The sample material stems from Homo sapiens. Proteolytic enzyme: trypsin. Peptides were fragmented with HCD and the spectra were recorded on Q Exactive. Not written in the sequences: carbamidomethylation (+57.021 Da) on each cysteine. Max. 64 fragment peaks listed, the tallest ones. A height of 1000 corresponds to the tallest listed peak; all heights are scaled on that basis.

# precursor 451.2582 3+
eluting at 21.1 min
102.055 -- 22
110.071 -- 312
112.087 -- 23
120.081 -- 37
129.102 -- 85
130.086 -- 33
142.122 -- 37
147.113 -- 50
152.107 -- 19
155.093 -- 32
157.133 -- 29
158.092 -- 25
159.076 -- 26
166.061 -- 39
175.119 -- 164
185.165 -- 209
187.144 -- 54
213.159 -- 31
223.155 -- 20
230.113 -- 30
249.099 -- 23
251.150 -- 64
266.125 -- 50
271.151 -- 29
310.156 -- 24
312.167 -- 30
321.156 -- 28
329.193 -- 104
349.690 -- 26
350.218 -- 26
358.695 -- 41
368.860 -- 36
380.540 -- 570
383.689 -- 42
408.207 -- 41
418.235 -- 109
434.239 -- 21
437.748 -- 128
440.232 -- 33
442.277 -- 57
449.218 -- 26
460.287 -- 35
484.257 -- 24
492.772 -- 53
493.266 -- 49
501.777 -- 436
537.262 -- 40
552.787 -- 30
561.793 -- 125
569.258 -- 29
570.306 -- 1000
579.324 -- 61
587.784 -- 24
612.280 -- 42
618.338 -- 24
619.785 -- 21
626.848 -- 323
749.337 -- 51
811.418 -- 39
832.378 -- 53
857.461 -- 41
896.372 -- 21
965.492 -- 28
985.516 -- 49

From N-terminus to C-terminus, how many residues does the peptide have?
Residues: 11.

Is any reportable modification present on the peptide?
No modification to report.

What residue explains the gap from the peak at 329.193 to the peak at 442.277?
The step is 113.084; leucine or isoleucine (L/I) has residue mass 113.084 and matches it.

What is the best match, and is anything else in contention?
VLHQFRELPGR
Estimated probability: 99%

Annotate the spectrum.
102.055: E immonium; 110.071: H immonium; 112.087: R-NH3 immonium; 120.081: F immonium; 158.092: y1-NH3; 175.119: y1; 185.165: a2; 213.159: b2; 223.155: internal LH-CO; 251.150: internal LH; 266.125: internal HQ; 312.167: y3-NH3; 329.193: y3; 350.218: b3; 380.540: y9+++; 418.235: y10+++; 437.748: y7++; 442.277: y4; 492.772: y8-H2O++; 493.266: y8-NH3++; 501.777: y8++; 561.793: y9-NH3++; 570.306: y9++; 618.338: y10-NH3++; 626.848: y10++; 857.461: y7-NH3; 985.516: y8-NH3
Likely also present: LTGAIM(ox)HYGNMK [z=3] - 147.113: y1; 449.218: y4; 612.280: y5; 749.337: y6; 896.372: y7